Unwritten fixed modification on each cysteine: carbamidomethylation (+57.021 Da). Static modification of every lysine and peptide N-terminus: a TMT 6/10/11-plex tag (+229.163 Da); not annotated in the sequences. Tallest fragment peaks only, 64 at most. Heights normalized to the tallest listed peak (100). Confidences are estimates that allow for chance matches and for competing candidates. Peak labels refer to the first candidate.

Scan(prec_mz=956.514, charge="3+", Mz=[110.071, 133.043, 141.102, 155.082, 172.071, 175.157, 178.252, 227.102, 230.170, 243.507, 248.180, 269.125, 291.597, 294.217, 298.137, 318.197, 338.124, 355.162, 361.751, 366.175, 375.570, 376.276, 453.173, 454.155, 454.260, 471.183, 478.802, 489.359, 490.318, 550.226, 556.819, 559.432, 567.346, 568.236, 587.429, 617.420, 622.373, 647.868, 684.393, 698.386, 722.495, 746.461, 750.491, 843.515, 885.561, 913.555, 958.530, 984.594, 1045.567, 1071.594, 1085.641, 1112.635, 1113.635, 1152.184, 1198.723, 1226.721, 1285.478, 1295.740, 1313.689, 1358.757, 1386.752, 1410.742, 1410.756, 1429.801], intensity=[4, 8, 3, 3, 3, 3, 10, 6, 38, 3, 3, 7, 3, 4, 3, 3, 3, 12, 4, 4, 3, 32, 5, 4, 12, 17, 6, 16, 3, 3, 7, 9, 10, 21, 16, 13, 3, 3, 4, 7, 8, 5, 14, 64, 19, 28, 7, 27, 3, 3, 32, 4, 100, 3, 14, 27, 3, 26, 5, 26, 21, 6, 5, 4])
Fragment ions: imm(C(cam)) = 133.043 | int PG = 155.082 | int GN = 172.071 | int PE = 227.102 | intact tag = 230.170 | int PGN = 269.125 | b1²⁺ = 294.217 | int PEQ = 355.162 | int PPGN = 366.175 | y1 = 376.276 | int PGNSD = 471.183 | y2 = 489.359 | a1 = 559.432 | int PPGNSD = 568.236 | b1 = 587.429 | y3 = 617.420 | a2 = 722.495 | y4 = 746.461 | b2 = 750.491 | y5 = 843.515 | a3 = 885.561 | b3 = 913.555 | b4 = 984.594 | y7 = 1045.567 | a5 = 1085.641 | b5 = 1113.635 | a6 = 1198.723 | b6 = 1226.721 | y10 = 1313.689 | a7 = 1358.757 | b7 = 1386.752 | y11 = 1410.742
Possible identities: {"KYYAELCAPPGNSDPEQLK": "99%"}
Modified residues: only the fixed ones
Calculated mass: 2866.5144 Da
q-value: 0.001
From protein: Phosphopentomutase (PGM2, Q96G03)
Protein positions: 567-585
Protein's organism: Homo sapiens

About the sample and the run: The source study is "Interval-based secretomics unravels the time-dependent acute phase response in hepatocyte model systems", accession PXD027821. Taxon: Homo sapiens. Recorded for this sample: material: secretome (cell culture supernatant). The proteins underwent trypsin digestion. Measurements were performed with Q Exactive as the instrument.